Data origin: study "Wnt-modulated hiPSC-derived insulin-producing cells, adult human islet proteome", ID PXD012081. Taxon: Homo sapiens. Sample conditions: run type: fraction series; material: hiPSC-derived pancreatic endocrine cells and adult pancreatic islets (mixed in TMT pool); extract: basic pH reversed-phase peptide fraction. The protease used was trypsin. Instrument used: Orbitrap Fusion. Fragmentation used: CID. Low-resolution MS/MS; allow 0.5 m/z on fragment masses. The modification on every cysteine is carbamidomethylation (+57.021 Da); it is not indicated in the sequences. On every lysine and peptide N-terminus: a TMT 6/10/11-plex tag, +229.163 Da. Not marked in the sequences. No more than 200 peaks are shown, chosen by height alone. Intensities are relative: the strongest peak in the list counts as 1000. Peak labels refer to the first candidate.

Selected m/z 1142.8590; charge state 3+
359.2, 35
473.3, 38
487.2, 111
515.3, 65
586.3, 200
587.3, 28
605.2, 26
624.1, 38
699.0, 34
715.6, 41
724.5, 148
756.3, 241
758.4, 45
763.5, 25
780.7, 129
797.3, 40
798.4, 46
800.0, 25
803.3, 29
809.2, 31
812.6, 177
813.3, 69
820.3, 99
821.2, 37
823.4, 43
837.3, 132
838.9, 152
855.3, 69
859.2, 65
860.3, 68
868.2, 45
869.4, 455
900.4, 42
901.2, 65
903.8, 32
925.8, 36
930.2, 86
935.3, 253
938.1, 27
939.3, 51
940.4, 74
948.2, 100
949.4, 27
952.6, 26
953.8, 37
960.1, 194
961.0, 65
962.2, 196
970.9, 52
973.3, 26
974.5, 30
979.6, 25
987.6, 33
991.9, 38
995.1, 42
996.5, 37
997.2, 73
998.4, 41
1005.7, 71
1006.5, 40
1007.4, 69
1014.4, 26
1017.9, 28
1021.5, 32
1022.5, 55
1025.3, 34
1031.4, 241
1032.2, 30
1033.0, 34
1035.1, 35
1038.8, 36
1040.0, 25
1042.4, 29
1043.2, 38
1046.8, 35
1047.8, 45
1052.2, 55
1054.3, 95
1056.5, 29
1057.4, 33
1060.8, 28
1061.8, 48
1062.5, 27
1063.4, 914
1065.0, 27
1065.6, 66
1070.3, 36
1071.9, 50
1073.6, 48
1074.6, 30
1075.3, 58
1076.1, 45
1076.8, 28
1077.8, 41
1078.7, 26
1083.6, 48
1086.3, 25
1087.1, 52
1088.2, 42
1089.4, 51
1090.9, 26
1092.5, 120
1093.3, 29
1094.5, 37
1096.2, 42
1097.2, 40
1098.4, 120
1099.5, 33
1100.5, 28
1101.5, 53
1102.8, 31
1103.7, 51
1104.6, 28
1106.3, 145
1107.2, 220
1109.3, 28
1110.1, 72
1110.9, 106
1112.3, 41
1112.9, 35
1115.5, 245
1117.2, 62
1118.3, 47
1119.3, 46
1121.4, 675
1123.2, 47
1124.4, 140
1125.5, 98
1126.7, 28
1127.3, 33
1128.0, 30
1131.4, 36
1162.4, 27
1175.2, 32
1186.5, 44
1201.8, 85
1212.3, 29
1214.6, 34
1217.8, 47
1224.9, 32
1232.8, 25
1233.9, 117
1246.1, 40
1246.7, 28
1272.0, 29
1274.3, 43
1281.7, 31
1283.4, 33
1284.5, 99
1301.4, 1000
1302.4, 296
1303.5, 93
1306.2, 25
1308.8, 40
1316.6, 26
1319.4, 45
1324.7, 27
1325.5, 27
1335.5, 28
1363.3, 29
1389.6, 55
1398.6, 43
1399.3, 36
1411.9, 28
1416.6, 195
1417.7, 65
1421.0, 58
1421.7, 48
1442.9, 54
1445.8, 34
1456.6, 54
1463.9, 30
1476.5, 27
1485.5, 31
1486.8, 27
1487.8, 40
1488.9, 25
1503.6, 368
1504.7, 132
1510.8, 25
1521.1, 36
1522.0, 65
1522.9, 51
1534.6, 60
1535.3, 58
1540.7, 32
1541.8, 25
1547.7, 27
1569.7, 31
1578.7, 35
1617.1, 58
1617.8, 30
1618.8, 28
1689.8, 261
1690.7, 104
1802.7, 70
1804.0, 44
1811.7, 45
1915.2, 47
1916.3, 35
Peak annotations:
* 515.3 = y(5)
* 758.4 = y(7)
* 1301.4 = y(12)
* 1416.6 = y(13)
* 1503.6 = y(14)
* 1689.8 = y(15)
* 1802.7 = y(16)
* 487.2 = b(2)
* 586.3 = b(3)
* 820.3 = b(5)
* 935.3 = b(6)
* 756.3 = b(11) 2+
* 869.4 = b(13) 2+
* 962.2 = b(14) 2+
* 1063.4 = b(16) 2+
* 1233.9 = b(19) 2+
* 1054.3 = b(16)-H2O 2+
* 1284.5 = b(20) 2+ or y(12)-NH3
* 587.3 = b(3) isotope
* 821.2 = b(5) isotope
* 1302.4 = y(12) isotope
* 1417.7 = y(13) isotope
* 1504.7 = y(14) isotope
* 1690.7 = y(15) isotope
Call: QEVPHDGPM(+15.99)CDLLWSDPEDTTGWGVSPR (confidence 99%)
Modifications: oxidation on M9
Chemical formula: C145[13C]4H221N38[15N]O50S2
Calculated monoisotopic mass: 3425.5495 Da
Bonds covered: 13 of 27
Measured neutral mass: 3425.555 Da
Order not fixed by the main ion series: Q1-E2, P4-H5, G7-D11, P17-D19, G22-W23, G24-R28